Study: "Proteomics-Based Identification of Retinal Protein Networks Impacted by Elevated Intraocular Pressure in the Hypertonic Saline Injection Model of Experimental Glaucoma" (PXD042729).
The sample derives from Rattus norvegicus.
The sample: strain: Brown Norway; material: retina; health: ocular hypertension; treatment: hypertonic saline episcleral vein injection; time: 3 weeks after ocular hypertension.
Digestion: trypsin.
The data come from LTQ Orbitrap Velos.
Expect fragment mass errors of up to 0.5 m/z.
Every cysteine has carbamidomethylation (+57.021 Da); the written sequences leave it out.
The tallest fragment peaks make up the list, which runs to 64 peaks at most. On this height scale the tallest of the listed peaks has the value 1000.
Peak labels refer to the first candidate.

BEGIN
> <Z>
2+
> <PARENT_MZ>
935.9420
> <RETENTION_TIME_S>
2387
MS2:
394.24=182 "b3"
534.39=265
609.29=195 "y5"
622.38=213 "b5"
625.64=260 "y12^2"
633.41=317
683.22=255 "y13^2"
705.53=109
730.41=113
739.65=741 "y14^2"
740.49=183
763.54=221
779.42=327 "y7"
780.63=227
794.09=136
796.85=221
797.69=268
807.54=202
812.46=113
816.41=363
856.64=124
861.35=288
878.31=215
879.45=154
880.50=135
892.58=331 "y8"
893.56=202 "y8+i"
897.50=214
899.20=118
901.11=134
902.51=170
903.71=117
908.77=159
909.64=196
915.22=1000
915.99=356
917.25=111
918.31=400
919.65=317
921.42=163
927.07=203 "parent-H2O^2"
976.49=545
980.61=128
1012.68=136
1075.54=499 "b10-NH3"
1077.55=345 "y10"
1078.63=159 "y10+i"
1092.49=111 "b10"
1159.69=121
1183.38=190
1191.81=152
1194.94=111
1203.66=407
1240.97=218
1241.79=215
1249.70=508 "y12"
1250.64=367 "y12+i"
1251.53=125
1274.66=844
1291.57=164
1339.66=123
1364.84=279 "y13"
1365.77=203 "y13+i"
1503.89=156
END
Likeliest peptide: MFDLN[+0.9840]GDGKLGLSEMSR (98%)
Modified residues: deamidation on N5
Chemical formula: C78H127N21O28S2
Intensity explained: 33%
From protein: Calretinin (Calb2, P47728)
Species: Rattus norvegicus
Measured neutral mass: 1869.869 Da
Order not fixed by the main ion series: M1-D3, G6-D7, G8-K9, G11-L12, S13-R17